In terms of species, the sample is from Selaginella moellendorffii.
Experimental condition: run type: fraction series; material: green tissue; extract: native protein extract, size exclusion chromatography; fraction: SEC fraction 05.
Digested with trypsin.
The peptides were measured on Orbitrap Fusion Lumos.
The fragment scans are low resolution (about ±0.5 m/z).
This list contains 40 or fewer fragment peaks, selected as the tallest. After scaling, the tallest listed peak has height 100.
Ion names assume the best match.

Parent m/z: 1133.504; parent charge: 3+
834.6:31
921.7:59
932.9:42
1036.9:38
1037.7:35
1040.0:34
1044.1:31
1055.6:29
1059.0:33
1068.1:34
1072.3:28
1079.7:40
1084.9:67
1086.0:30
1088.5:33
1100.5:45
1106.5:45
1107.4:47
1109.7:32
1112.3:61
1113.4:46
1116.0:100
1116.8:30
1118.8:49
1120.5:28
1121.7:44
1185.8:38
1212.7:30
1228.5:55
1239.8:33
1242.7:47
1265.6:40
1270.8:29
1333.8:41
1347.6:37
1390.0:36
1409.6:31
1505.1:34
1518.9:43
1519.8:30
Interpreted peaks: 834.6 (y6) | 921.7 (y7 +S) | 1185.8 (y9 +TY) | 1242.7 (y10 +G) | 1390.0 (y11 +M(ox)) | 1518.9 (y12 +E) | 1519.8 (y12 isotope)
Candidates:
#1 (pyro)-QEADKHTEALNAVTEFLEM(ox)GTYSQWDEEK (confidence 0.90)
Modifications: cyclisation to pyroglutamate on the N-terminus and oxidation on M19
Chemical formula: C147H216N36O55S
Calculated mass: 3397.4932 Da
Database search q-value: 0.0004
Order taken from the database: Q1-L17, T21-Y22, Q24-K29